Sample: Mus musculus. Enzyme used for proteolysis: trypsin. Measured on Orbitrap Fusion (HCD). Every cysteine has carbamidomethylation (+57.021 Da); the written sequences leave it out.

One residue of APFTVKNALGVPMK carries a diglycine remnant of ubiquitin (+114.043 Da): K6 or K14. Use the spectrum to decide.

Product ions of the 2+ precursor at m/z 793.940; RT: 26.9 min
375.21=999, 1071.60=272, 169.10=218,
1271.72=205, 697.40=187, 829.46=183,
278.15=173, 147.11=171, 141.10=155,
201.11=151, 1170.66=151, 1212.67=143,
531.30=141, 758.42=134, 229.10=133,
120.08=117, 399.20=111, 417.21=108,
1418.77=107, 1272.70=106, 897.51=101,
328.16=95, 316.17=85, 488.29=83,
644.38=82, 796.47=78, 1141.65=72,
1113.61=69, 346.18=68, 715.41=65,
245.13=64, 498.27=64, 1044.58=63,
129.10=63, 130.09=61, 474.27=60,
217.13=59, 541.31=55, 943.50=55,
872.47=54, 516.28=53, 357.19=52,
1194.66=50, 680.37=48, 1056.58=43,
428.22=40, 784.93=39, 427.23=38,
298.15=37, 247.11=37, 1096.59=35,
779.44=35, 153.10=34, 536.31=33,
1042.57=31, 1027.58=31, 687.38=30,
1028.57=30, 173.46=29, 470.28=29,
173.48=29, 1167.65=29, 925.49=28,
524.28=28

Position of the modification: K6. Written out: APFTVK(+114.04)NALGVPMK. The ion evidence from y1 at 147.11, y2 at 278.15 and y3 at 375.21 matches a modified K6 and not a modification on K14.

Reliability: 98%
Labelled peaks:
mz,ion
120.08,imm. F
129.10,y1-H2O
130.09,y1-NH3
141.10,a2
147.11,y1
169.10,b2
201.11,PM-CO internal
217.13,PF-CO internal
229.10,PM internal
245.13,PF internal
278.15,y2
298.15,b3-H2O
316.17,b3
328.16,PFT-H2O internal
346.18,PFT internal
357.19,y3-H2O
375.21,y3
399.20,b4-H2O
417.21,b4
428.22,b7-NH3^2
474.27,y4
488.29,a5
498.27,b5-H2O
516.28,b5
531.30,y5
536.31,y9^2
541.31,K(+114.04)NAL internal
644.38,y6
715.41,y7
758.42,b6
784.93,parent-H2O^2
829.46,y8
872.47,b7
925.49,b8-H2O
943.50,b8
1056.58,b9
1071.60,y9
1096.59,b10-NH3
1113.61,b10
1170.66,y10
1194.66,b11-H2O
1212.67,b11
1271.72,y11
1418.77,y12